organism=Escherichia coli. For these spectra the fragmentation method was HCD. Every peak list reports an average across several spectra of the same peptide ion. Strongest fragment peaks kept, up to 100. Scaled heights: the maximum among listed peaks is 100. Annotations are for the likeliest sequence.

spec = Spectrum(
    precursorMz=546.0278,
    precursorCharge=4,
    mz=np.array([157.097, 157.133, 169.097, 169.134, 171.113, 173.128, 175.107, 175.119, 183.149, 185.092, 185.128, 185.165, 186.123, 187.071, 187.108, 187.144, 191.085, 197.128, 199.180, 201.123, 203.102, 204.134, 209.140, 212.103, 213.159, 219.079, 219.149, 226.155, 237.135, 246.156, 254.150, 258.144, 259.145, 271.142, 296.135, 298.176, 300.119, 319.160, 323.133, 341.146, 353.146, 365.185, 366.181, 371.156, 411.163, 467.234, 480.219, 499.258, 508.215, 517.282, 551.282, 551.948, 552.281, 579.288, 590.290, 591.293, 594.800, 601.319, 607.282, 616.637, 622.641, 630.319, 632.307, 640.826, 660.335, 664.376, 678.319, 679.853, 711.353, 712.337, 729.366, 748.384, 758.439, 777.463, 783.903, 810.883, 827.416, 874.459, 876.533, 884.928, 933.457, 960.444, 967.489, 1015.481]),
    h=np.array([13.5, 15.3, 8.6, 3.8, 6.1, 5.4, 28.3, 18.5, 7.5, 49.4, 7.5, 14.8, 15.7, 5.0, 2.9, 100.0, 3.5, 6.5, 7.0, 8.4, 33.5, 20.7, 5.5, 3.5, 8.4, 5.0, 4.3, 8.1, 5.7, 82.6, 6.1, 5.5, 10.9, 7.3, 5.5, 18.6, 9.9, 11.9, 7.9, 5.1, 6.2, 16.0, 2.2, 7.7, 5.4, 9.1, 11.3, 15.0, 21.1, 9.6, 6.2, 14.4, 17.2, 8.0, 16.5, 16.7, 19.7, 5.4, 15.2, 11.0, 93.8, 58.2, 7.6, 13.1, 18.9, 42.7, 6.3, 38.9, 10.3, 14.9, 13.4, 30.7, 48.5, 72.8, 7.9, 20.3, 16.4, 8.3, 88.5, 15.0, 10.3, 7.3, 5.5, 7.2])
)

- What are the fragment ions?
  y1 = 175.119 | y2 = 246.156 | y4 = 517.282 | y4(2+) = 259.145 | y5 = 632.307 | y6 = 729.366 | y6(2+) = 365.185 | y10(2+) = 551.282 | y11(2+) = 594.800 | y12(2+) = 630.319 | y13(2+) = 679.853 | y14(2+) = 748.384 | y14(3+) = 499.258 | y15(2+) = 783.903 | y16(2+) = 827.416 | y16(3+) = 551.948 | y17(2+) = 884.928 | y17(3+) = 590.290 | y18(2+) = 933.457 | y18(3+) = 622.641 | y18(4+) = 467.234 | y19(3+) = 660.335 | b2 = 203.102 | y6-H2O = 711.353 | y6-NH3 = 712.337 | b2-H2O = 185.092 | b3-H2O = 298.176 | a2 = 175.107 | VA internal = 171.113 | DA internal = 187.071 | HV-CO internal = 209.140 | HV internal = 237.135 | VAS internal = 258.144 | SAH internal = 296.135 | PDS internal = 300.119 | PDSA internal = 371.156 | DSAH internal = 411.163 | PDSAH internal = 508.215 | PDSAHV internal = 607.282 | y16(3+) iso1 = 552.281

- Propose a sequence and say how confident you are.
  TTLPDSAHVASASTIPN[Deamidated]RDAR (99%)